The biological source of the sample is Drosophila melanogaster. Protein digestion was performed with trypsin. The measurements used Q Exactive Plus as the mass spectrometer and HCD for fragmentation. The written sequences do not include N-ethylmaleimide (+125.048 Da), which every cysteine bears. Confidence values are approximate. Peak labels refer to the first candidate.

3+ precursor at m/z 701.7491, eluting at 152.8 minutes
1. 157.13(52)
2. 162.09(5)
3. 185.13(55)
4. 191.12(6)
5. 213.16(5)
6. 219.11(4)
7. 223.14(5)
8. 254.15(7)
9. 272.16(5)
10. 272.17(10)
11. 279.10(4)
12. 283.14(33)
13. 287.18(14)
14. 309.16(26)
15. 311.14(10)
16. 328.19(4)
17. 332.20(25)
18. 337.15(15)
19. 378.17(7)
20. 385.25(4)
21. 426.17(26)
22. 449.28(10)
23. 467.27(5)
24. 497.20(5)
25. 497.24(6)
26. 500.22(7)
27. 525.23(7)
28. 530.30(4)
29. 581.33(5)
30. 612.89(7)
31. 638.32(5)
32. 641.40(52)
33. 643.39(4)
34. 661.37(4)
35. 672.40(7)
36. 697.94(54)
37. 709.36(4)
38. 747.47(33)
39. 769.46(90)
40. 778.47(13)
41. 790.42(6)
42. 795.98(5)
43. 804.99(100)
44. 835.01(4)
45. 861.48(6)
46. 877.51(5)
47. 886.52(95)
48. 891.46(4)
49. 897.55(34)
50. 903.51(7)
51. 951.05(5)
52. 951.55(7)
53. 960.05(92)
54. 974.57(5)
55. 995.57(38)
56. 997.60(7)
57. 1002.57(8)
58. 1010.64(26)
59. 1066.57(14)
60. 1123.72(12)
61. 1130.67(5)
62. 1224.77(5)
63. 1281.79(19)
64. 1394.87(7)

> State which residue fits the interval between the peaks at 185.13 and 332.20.
The distance between the peaks is 147.07, which fits the residue mass of phenylalanine (F), 147.07.

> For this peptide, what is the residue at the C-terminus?
Arginine (R).

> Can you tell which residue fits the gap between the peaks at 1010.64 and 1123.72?
The step is 113.08; leucine or isoleucine (L/I) has residue mass 113.08 and matches it.

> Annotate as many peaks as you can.
y2 +PR	272.17
y6	672.40
y7 +P	769.46
y8 +K	897.55
y8^2+	449.28
y9 +I	1010.64
y10 +L	1123.72
y11 +T	1224.77
y11^2+	612.89
y12 +G	1281.79
y12^2+	641.40
y13 +L	1394.87
y13^2+	697.94
y14^2+ +V	747.47
y15^2+ +D	804.99
y16^2+ +Y	886.52
y17^2+ +F	960.05
y18^2+ +A	995.57
b2 +LA	185.13
b3 +F	332.20
b6 +YDV	709.36
y15-H2O^2+	795.98
y16-H2O^2+	877.51
y17-H2O^2+	951.05
a2	157.13
int AF-CO	191.12
int VL	213.16
int AF	219.11
int LGT-H2O	254.15
int LGT	272.16
int YD	279.10
int FY-CO	283.14
int FY	311.14
int DVL	328.19
int YDV	378.17
int LGTL	385.25
int FYD	426.17
int AFYD	497.20
int FYDV	525.23
y17-H2O^2+ iso1	951.55

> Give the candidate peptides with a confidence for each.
{"LAFYDVLGTLIKPSTLVPR": "confident"}